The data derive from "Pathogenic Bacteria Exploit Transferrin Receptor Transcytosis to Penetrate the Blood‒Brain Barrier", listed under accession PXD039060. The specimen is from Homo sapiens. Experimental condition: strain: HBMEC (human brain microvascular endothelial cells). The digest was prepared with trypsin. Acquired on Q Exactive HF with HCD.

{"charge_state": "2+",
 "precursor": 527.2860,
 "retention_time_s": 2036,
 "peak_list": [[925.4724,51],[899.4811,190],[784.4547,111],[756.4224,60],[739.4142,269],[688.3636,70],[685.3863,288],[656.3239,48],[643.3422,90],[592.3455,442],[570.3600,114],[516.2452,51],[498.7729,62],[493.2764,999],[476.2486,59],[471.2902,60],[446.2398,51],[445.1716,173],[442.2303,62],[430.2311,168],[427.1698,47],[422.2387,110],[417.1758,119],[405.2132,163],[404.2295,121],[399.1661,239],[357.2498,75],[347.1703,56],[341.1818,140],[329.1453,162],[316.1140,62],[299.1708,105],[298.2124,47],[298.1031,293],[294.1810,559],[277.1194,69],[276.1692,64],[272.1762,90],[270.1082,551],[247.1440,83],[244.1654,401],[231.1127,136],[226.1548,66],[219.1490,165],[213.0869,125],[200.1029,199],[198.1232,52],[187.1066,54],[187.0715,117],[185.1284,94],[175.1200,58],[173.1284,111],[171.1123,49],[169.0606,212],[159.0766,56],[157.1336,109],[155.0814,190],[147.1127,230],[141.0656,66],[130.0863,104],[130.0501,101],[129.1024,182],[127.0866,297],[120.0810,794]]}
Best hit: GPDVDVNLPK
Match confidence: 99%
Modifications: none
Elemental formula: C46H76N12O16
Monoisotopic mass: 1052.5502 Da
Mass error: +6.8 ppm
Explained intensity: 30%
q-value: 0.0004
Observed mass: 1052.557 Da
Peptide ends: one end was not made by the enzyme
Order not shown by the fragments: none
Fragment assignments: a(2) at 127.0866; y(1)-H2O at 129.1024; y(1)-NH3 at 130.0863; y(1) at 147.1127; b(2) at 155.0814; y(2)-H2O at 226.1548; y(2) at 244.1654; b(3) at 270.1082; int(DVN) at 329.1453; y(3) at 357.2498; int(DVNL) at 442.2303; y(4) at 471.2902; y(9) 2+ at 498.7729; y(5) at 570.3600; y(6) at 685.3863; y(7) at 784.4547; y(8) at 899.4811